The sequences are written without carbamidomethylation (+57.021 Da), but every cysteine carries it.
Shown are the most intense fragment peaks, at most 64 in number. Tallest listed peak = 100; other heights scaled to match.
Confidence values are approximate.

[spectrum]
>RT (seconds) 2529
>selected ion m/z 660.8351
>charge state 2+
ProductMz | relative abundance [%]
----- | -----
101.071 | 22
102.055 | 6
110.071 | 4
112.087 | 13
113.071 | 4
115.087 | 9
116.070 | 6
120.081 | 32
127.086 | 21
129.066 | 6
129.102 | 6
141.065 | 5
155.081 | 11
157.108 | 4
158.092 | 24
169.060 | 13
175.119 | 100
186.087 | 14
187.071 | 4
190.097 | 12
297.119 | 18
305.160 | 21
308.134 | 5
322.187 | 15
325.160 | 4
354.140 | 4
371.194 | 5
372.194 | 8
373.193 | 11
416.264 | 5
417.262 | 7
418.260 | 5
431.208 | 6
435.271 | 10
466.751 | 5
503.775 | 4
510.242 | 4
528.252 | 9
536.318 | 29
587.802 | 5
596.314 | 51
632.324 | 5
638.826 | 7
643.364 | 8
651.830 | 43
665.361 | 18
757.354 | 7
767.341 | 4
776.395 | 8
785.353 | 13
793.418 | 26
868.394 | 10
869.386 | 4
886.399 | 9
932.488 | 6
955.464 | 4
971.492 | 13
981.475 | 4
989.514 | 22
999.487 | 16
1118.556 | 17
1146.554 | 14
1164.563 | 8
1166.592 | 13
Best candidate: EGQGRQETLFR (confident, 99%)
Mods: none
Error: -1.9 ppm
Matched intensity: 78%
Order not shown by the fragments: G4-R5
Fragment annotation:
175.119	y1
596.314	y10^2+
651.830	prec-18^2+
120.081	F immonium
536.318	y4
793.418	y6
158.092	y1-17
101.071	Q immonium
989.514	y8-17
305.160	y2-17
297.119	b3-18
665.361	y5
1118.556	a10
999.487	b9
322.187	y2
186.087	int(GQ)
1146.554	b10
112.087	R-17 immonium
971.492	a9
169.060	b2-18
785.353	b7
868.394	b8-18
435.271	y3
528.252	b5
886.399	b8
776.395	y6-17
757.354	a7
417.262	y3-18
102.055	a1
932.488	y7-17
587.802	y10-17^2+
466.751	y7-17^2+
157.108	y1-18
981.475	b9-18
767.341	b7-18
503.775	y8^2+
510.242	b5-18
354.140	b4-18
187.071	b2

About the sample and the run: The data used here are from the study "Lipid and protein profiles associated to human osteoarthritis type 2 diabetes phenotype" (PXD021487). This one is from Homo sapiens. Conditions of this sample: material: cartilage tissue; clinical group: osteoarthritis; extract: tryptic peptide digest. Proteolysis: trypsin. How were the spectra acquired? On Q Exactive, using HCD.